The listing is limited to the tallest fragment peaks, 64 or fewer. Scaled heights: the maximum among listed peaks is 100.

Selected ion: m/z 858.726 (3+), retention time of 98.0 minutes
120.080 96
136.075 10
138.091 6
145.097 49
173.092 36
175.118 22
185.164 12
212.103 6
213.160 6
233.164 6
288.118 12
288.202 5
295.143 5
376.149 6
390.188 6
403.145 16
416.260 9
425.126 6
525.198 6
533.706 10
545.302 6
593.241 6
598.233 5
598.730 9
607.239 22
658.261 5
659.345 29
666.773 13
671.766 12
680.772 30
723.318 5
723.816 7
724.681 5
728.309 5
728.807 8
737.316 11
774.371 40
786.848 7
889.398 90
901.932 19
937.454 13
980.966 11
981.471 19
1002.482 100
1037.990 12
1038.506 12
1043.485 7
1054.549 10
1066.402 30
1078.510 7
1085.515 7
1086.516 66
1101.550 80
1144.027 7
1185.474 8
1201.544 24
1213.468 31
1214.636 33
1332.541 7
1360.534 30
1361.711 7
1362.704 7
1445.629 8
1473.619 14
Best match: unidentified
Observed mass: 2573.156 Da

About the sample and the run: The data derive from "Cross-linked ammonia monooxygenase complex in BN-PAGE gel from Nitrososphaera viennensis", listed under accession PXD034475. The sample was sourced from Nitrososphaera viennensis EN76. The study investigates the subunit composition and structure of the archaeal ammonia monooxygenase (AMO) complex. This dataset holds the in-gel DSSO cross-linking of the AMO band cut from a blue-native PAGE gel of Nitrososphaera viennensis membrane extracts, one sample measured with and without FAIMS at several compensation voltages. Recorded for this sample: strain: EN76; material: membrane protein complex (ammonia monooxygenase band); treatment: DSSO cross-linking; medium: freshwater medium with ammonium chloride and pyruvate, continuous culture; extract: DDM membrane extract, BN-PAGE band 7. The digestion used trypsin. Fragmentation: HCD; instrument: Q Exactive HF.